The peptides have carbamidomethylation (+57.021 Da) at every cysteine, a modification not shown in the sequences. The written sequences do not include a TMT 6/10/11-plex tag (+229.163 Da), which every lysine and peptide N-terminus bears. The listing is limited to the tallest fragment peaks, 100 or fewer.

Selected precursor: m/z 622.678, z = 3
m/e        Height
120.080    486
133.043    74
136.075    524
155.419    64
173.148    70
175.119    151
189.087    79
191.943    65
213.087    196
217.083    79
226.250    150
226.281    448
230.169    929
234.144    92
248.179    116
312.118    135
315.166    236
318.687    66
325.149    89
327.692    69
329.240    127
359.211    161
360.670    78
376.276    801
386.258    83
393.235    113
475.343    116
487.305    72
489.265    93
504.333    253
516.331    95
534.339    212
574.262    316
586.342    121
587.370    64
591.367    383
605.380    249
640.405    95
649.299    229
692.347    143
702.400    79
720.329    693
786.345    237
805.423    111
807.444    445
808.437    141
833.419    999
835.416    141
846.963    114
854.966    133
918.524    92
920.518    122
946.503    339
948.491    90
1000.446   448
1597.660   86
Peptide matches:
1. VCCALLISESQK, 0.99
Explained intensity: 47%
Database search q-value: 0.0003
Taxon: Homo sapiens
Observed mass: 1865.012 Da
Ion assignments:
m/z 133.043: immonium C(cam)
m/z 230.169: intact tag
m/z 329.240: b1
m/z 376.276: y1
m/z 487.305: y2-NH3
m/z 489.265: b2
m/z 504.333: y2
m/z 591.367: y3
m/z 649.299: b3
m/z 702.400: y4-H2O
m/z 720.329: b4
m/z 805.423: a5
m/z 807.444: y5
m/z 833.419: b5
m/z 920.518: y6
m/z 946.503: b6

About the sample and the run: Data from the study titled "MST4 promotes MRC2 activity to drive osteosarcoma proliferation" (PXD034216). Species sampled: Homo sapiens. Sample conditions: strain: SaOS-2; material: osteosarcoma cells; tmt mix: MST4 overexpression and empty vector control, three replicates each. Digest: trypsin. The instrument was Orbitrap Fusion, and the fragmentation method was HCD.